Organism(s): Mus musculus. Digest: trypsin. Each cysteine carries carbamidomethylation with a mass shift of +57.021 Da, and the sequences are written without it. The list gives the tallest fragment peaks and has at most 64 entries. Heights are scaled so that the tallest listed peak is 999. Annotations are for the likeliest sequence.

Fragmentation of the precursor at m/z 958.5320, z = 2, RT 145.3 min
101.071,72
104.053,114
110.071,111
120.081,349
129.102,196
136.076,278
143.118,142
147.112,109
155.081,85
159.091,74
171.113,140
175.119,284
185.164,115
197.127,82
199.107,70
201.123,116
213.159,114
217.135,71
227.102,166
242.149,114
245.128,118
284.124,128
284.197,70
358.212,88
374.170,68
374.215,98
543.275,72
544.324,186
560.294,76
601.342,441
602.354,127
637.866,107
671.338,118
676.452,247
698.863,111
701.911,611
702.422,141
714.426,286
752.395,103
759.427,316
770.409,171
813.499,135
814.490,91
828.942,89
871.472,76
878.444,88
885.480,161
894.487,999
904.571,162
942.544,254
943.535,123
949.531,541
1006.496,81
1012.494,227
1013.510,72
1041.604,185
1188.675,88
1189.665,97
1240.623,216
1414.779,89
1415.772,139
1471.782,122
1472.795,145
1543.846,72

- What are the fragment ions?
  120.081 imm F | 129.102 y(1)-H2O | 143.118 a(2) | 147.112 y(1) | 171.113 b(2) | 284.197 b(3) | 676.452 y(5) | 698.863 b(12)++ | 701.911 y(11)++ | 759.427 y(12)++ | 828.942 b(14)++ | 885.480 b(15)++ | 904.571 y(7) | 949.531 prec-H2O++ | 1012.494 b(9) | 1240.623 b(11)

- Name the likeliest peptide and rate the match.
  GLLDDLRNDLDRLFLK
Chance of being right: 0.99

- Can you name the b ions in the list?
  b2, b3, b9, b11, b12, b14 and b15.

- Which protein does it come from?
  Cytoskeleton-associated protein 4 (Ckap4, Q8BMK4), residues 552 to 567.

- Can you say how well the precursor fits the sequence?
  Calculated m/z 958.5336 implies an error of -1.7 ppm.